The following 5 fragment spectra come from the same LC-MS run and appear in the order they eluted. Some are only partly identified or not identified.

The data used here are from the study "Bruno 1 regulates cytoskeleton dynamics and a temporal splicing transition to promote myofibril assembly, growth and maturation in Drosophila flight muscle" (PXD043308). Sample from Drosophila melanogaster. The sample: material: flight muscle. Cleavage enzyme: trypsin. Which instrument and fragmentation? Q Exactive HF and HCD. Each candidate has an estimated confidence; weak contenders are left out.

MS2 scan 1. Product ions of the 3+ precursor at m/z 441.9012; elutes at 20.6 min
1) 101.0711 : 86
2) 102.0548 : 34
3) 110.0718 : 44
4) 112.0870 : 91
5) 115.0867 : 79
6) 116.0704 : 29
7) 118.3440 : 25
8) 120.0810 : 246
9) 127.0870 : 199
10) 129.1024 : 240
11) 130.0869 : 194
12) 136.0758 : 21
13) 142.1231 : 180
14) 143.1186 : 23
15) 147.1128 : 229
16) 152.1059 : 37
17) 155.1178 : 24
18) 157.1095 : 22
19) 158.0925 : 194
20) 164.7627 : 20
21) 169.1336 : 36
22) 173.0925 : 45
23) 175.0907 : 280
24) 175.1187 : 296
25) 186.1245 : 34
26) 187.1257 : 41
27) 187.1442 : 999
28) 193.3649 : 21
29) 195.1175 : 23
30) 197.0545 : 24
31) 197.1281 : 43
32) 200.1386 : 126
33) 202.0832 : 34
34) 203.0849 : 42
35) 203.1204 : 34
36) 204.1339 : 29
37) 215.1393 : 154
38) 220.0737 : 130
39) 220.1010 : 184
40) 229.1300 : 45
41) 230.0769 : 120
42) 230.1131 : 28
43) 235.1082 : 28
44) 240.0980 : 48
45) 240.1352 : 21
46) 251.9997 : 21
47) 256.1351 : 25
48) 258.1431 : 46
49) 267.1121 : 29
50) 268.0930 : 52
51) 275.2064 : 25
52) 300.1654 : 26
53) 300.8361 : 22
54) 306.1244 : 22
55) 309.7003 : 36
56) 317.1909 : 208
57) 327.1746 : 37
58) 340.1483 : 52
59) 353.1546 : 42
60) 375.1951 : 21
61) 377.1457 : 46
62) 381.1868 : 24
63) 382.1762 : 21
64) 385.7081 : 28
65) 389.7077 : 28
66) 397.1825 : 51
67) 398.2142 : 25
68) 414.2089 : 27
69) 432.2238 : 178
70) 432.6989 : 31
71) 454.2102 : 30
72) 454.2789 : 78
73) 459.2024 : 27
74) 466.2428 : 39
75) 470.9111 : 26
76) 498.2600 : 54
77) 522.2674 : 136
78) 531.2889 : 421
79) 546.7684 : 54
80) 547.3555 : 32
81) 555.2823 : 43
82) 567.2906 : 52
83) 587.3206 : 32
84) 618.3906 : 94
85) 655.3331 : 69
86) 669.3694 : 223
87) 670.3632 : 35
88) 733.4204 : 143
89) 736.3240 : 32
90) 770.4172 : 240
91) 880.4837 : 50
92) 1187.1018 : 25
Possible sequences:
1. TLNDFDASK(cam)KK: more likely than not
Marked peaks: [(120.0810, "immonium F"), (129.1024, "y(1)-H2O"), (130.0869, "y(1)-NH3"), (147.1128, "y(1)"), (187.1442, "a(2)"), (197.1281, "b(2)-H2O"), (215.1393, "b(2)"), (275.2064, "y(2)"), (309.7003, "y(5)^2"), (377.1457, "int. NDF"), (498.2600, "y(8)^2"), (546.7684, "y(9)-NH3^2"), (547.3555, "y(4)"), (555.2823, "y(9)^2"), (618.3906, "y(5)"), (733.4204, "y(6)"), (880.4837, "y(7)")]

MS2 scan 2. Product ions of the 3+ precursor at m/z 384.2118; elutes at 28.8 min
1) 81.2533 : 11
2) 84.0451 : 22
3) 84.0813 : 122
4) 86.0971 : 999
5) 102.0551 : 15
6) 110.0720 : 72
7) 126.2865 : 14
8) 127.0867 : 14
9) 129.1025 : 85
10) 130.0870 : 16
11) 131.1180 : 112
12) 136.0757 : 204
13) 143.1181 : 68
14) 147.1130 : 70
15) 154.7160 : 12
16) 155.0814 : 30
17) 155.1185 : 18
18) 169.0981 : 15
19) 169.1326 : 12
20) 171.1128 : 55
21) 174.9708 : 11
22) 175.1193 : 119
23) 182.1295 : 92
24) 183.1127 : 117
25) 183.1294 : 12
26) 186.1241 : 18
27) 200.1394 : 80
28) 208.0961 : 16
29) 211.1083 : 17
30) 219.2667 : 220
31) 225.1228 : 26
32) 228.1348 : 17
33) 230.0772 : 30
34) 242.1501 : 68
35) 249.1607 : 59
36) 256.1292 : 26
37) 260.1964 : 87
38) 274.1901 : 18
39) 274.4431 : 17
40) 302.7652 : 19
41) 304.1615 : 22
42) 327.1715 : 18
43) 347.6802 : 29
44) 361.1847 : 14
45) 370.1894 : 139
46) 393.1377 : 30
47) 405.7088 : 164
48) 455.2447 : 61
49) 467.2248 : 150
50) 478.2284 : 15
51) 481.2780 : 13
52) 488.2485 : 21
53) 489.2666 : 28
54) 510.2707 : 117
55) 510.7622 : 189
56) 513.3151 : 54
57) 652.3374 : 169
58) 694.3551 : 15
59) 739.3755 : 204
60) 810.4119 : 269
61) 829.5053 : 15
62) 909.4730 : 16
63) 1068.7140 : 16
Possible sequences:
1. IQVASK(cam)YER: more likely than not
Marked peaks: [(84.0451, "immonium E-H2O"), (86.0971, "immonium L/I"), (102.0551, "immonium E"), (136.0757, "immonium Y"), (143.1181, "int. VA-CO"), (171.1128, "int. VA"), (175.1193, "y(1)"), (200.1394, "int. QV-CO"), (225.1228, "b(2)-NH3"), (228.1348, "int. QV"), (242.1501, "b(2)"), (304.1615, "y(2)"), (361.1847, "y(5)-H2O^2"), (370.1894, "y(5)^2"), (405.7088, "y(6)^2"), (455.2447, "y(7)^2"), (467.2248, "y(3)"), (478.2284, "int. K(cam)YE"), (481.2780, "b(5)-H2O"), (510.2707, "y(8)-H2O^2"), (510.7622, "y(8)-NH3^2"), (652.3374, "y(4)"), (739.3755, "y(5)"), (810.4119, "y(6)"), (909.4730, "y(7)")]

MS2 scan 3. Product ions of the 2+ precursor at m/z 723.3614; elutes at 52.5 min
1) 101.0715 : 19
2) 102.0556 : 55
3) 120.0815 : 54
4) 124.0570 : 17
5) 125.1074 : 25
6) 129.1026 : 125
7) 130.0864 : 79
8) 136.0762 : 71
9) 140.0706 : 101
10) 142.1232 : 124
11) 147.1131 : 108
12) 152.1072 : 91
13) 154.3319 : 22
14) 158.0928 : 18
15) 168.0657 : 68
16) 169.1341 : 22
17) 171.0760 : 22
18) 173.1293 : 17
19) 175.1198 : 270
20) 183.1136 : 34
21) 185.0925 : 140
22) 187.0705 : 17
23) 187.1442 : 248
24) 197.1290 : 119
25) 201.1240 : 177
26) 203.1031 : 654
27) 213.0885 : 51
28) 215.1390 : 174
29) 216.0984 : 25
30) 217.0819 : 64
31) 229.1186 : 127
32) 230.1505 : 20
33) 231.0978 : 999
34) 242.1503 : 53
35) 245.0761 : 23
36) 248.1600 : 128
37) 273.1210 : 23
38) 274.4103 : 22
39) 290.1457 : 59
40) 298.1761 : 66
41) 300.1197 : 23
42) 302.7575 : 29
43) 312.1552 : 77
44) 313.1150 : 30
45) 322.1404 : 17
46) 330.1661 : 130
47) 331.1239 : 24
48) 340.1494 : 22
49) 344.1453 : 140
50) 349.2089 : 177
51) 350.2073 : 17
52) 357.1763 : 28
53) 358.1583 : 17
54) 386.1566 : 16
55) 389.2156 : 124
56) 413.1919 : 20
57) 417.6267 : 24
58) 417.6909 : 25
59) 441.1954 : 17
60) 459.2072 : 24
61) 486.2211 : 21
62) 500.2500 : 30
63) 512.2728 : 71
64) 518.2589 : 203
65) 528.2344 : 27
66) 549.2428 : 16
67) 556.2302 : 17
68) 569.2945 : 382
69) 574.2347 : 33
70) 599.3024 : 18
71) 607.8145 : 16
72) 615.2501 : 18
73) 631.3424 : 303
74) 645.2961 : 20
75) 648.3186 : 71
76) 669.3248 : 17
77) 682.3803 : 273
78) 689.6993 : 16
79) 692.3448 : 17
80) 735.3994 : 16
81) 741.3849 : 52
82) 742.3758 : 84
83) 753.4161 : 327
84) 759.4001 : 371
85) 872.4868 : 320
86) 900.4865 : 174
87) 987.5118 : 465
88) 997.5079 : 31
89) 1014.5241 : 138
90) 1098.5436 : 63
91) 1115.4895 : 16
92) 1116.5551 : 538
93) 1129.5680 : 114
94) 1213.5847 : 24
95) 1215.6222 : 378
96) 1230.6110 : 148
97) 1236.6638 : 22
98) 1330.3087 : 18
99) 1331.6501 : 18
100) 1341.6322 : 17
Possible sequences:
1. TEVEDLQLEVDR: almost certain
Precursor mass error: +2.6 ppm
Marked peaks: [(101.0715, "immonium Q"), (102.0556, "immonium E"), (158.0928, "y(1)-NH3"), (175.1198, "y(1)"), (201.1240, "int. EV-CO"), (203.1031, "a(2)"), (213.0885, "b(2)-H2O"), (217.0819, "int. ED-CO"), (229.1186, "int. EV"), (231.0978, "b(2)"), (242.1503, "int. LQ"), (245.0761, "int. ED"), (273.1210, "y(2)-NH3"), (290.1457, "y(2)"), (312.1552, "b(3)-H2O"), (330.1661, "b(3)"), (340.1494, "int. EVE-H2O"), (344.1453, "int. VED"), (357.1763, "int. DLQ"), (358.1583, "int. EVE"), (389.2156, "y(3)"), (441.1954, "b(4)-H2O"), (459.2072, "b(4)"), (486.2211, "int. EDLQ"), (500.2500, "y(4)-H2O"), (518.2589, "y(4)"), (556.2302, "b(5)-H2O"), (574.2347, "b(5)"), (631.3424, "y(5)"), (741.3849, "y(6)-H2O"), (742.3758, "y(6)-NH3"), (759.4001, "y(6)"), (872.4868, "y(7)"), (987.5118, "y(8)"), (1098.5436, "y(9)-H2O"), (1116.5551, "y(9)"), (1215.6222, "y(10)")]

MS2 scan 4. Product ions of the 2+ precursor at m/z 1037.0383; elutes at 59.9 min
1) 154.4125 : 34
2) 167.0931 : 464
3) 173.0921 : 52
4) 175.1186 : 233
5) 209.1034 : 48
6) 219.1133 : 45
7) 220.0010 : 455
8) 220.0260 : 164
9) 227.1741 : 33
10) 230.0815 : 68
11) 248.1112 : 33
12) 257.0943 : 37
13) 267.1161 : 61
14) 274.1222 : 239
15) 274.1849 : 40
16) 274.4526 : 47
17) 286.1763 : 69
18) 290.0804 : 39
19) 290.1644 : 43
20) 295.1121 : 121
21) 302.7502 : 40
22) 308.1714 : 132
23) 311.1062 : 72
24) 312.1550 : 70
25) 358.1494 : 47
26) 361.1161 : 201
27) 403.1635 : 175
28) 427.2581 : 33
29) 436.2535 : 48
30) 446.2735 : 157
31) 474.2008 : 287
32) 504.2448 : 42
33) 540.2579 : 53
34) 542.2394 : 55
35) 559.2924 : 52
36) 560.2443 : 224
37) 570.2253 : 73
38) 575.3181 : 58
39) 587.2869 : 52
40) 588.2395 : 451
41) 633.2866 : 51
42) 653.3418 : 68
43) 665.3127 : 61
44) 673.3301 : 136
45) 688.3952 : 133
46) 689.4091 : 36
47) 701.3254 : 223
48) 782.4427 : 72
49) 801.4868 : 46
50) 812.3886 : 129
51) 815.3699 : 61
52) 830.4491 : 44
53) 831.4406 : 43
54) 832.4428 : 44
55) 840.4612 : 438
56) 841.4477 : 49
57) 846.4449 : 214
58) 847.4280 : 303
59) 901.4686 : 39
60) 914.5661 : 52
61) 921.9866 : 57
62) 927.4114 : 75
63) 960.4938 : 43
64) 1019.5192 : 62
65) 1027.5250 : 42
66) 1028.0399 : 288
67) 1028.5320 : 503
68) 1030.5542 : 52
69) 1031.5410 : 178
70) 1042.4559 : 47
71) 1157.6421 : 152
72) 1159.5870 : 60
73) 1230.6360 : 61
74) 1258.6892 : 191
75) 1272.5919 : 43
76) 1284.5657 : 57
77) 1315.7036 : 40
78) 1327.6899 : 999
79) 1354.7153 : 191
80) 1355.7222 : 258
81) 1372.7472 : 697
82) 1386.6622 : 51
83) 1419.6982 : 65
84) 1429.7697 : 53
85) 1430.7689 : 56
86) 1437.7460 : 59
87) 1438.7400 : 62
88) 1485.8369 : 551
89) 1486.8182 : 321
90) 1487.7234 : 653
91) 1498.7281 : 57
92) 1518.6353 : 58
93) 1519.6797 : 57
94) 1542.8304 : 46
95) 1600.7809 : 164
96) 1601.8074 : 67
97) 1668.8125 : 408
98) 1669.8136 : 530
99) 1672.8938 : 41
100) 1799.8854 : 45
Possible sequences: none found

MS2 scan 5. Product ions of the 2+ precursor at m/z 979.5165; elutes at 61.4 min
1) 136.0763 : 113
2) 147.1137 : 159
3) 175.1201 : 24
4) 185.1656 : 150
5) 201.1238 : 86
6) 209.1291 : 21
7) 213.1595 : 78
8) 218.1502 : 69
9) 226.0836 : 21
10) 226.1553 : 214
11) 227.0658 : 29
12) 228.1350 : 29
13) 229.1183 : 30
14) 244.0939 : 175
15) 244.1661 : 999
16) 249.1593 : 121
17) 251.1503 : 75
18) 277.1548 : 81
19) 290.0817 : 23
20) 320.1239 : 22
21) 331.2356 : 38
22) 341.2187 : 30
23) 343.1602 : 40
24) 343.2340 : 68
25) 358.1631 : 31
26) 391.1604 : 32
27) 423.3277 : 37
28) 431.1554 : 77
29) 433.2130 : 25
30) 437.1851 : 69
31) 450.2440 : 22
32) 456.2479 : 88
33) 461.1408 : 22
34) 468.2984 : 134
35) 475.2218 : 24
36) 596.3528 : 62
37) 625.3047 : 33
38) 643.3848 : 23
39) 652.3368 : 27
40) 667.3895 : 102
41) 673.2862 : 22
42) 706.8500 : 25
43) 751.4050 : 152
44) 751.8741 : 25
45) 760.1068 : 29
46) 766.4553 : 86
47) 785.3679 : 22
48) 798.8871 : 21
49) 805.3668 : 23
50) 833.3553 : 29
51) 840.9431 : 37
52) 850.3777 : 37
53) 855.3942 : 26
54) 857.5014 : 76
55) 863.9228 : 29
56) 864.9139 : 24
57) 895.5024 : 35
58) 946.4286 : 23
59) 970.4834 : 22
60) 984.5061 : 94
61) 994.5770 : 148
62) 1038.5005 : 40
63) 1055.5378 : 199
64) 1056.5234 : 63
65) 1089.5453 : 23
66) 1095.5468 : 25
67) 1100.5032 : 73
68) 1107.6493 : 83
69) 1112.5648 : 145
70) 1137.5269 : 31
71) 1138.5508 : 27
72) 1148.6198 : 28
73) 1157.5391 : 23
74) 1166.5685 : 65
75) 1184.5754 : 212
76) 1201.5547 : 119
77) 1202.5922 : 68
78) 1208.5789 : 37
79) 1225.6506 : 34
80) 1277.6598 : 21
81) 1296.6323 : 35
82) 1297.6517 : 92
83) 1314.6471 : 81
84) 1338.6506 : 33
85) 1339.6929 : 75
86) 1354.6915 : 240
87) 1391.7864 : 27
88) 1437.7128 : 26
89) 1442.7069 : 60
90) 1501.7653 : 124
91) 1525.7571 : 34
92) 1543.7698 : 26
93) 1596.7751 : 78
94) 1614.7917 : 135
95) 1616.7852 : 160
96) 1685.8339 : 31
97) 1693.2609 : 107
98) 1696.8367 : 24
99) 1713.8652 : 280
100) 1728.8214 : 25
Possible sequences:
1. IYC(cam)EGNLLHTIQTAVPK isolated at M+1: almost certain
Source protein: Trehalase (Treh, Q9W2M2)
Organism: Drosophila melanogaster
Marked peaks: [(136.0763, "immonium Y"), (147.1137, "y(1)"), (226.1553, "y(2)-H2O"), (228.1350, "int. NL"), (244.1661, "y(2)"), (249.1593, "a(2)"), (251.1503, "int. LH"), (277.1548, "b(2)"), (290.0817, "int. C(cam)E"), (341.2187, "int. NLL"), (343.2340, "y(3)"), (437.1851, "b(3)"), (643.3848, "y(6)"), (798.8871, "b(14)-H2O^2"), (833.3553, "b(7)-NH3"), (840.9431, "y(15)^2"), (850.3777, "b(7)"), (857.5014, "y(8)"), (946.4286, "b(8)-NH3"), (970.4834, "prec-NH3^2"), (994.5770, "y(9)"), (1100.5032, "b(9)"), (1107.6493, "y(10)"), (1201.5547, "b(10)"), (1296.6323, "b(11)-H2O"), (1314.6471, "b(11)"), (1391.7864, "y(13)"), (1442.7069, "b(12)"), (1525.7571, "b(13)-H2O"), (1543.7698, "b(13)"), (1596.7751, "b(14)-H2O"), (1614.7917, "b(14)"), (1696.8367, "b(15)-NH3"), (1713.8652, "b(15)")]